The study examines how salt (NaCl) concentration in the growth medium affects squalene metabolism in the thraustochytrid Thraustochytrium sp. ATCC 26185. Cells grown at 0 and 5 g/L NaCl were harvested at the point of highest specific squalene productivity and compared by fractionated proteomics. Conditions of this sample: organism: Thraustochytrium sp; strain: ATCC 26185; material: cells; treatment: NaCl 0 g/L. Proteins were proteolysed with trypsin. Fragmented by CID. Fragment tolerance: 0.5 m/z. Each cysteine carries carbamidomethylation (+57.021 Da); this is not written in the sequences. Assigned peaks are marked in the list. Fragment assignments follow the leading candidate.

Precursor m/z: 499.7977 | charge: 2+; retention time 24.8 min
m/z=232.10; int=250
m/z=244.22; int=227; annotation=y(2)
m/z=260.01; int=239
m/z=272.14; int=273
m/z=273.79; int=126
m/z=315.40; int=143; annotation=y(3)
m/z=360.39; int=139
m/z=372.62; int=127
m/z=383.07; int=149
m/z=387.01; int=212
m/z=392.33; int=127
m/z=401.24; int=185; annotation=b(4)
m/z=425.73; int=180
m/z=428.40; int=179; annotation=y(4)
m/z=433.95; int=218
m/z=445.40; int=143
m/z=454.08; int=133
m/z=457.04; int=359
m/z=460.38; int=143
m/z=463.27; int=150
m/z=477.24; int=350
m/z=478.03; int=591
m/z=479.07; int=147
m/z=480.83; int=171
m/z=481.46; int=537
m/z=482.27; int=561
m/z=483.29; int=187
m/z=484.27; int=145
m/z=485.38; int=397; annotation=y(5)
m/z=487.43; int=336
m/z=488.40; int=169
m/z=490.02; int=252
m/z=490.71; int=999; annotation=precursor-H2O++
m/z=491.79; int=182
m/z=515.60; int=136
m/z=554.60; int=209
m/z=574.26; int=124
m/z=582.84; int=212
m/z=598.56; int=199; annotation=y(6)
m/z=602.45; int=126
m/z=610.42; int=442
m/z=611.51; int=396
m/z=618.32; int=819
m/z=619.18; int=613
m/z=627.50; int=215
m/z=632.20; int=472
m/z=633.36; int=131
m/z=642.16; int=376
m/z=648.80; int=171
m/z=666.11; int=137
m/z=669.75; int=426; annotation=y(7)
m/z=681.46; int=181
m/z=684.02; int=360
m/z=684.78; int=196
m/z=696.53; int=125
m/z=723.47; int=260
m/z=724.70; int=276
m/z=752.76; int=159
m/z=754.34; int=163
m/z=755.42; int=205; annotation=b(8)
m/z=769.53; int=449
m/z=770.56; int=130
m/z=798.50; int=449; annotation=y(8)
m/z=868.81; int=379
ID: VTEAIGLAPK
Confidence: firm
Elemental formula: C45H79N11O14; Intensity explained: 20%; Backbone bonds with an ion: 7 of 9; Measured neutral mass: 997.581 Da; Stretches of unproven order: V1-T2, P9-K10